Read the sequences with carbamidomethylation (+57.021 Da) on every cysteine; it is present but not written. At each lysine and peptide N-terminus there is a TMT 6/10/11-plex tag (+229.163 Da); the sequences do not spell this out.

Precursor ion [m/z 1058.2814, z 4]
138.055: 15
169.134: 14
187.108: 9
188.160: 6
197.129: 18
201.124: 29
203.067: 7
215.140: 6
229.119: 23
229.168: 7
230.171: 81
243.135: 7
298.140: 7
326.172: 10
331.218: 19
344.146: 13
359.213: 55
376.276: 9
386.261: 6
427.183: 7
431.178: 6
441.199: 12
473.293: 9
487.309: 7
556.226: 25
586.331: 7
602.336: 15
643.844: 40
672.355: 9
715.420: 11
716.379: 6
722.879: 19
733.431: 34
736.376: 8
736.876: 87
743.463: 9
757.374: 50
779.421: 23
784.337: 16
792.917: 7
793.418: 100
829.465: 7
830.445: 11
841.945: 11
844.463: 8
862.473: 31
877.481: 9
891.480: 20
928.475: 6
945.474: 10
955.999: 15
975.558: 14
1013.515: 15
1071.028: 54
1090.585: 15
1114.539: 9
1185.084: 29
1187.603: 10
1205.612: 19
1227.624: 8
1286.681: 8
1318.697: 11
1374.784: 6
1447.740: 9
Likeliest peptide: EPWDGKDGELPVEDDIDLSDVELDDLEKDEL
Match confidence: near certain
Not ruled out: none close
Modified residues: only the fixed ones
Chemical formula: C176[13C]12H292N37[15N]3O69
Intensity explained: 81%
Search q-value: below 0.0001
Protein: Protein disulfide-isomerase A6 (Pdia6, Q922R8)
Protein's organism: Mus musculus
Observed mass: 4229.096 Da
Residues the ladder does not order: P2-D4, G5-K6, I16-D17, L18-V21, K28-L31
Marked peaks: internal PV-CO 169.134, internal PV 197.129, internal LS 201.124, internal SD 203.067, internal VE 229.119, tag ion 230.171, y2-H2O 243.135, internal PVE 326.172, a1 331.218, internal VED 344.146, b1 359.213, internal DLSD 431.178, internal PVED 441.199, internal KD 473.293, internal EK 487.309, internal PVEDD 556.226, b6++ 586.331, internal EKD 602.336, b7++ 643.844, b8++ 672.355, y4-H2O 715.420, y4 733.431, b9++ 736.876, b4 757.374, b10++ 793.418, b11++ 841.945, y5-H2O 844.463, y5 862.473, b12++ 891.480, internal PWDGKD 928.475, b13++ 955.999, y6 975.558, b14++ 1013.515, b15++ 1071.028, y7 1090.585, b17++ 1185.084, y8-H2O 1187.603, y8 1205.612, b7 1286.681, y9 1318.697, y10 1447.740

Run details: The sample is from Mus musculus. Conditions of this sample: material: liver. Protease: trypsin. Analysis was carried out on Q Exactive HF.